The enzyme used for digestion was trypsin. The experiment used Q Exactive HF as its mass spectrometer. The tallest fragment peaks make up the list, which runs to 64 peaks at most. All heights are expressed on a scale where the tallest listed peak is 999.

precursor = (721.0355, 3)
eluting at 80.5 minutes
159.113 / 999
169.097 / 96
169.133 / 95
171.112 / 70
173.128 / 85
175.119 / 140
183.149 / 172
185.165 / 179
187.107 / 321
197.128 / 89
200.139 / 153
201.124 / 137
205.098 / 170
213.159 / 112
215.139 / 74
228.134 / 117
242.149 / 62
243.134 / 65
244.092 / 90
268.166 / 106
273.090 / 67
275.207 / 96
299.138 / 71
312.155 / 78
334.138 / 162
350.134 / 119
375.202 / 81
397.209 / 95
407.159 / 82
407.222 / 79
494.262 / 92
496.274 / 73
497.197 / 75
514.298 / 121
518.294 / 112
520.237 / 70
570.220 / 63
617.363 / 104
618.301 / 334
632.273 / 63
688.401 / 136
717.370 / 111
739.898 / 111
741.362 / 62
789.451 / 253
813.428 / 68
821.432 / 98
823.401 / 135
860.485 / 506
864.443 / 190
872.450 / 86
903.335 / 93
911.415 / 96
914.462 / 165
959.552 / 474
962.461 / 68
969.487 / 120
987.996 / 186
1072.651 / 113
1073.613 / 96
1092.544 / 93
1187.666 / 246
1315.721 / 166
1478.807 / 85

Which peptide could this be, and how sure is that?
SVFGEYYQDIVATAVNEKK 0.99

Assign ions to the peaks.
159.113 a(2), 169.097 b(2)-18, 171.112 internal VA, 185.165 internal IV-28, 187.107 b(2), 205.098 internal FG, 213.159 internal IV, 244.092 internal QD, 275.207 y(2), 334.138 internal FGE, 350.134 internal GEY, 407.159 internal YQD, 518.294 y(4), 520.237 b(5), 570.220 internal YYQD, 617.363 y(5), 688.401 y(6), 739.898 y(13)^2+, 789.451 y(7), 821.432 y(14)^2+, 860.485 y(8), 914.462 y(16)^2+, 959.552 y(9), 987.996 y(17)^2+, 1187.666 y(11), 1315.721 y(12)

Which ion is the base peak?
m/z 159.113, ion a(2), the first 2 residues (SV), charge 1+, minus CO.

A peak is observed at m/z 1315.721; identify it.
m/z 1315.721, ion y(12), the last 12 residues (QDIVATAVNEKK), charge 1+.

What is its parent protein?
T-complex protein 11-like protein 1 (A0A7M7LQU4), residues 478 to 496.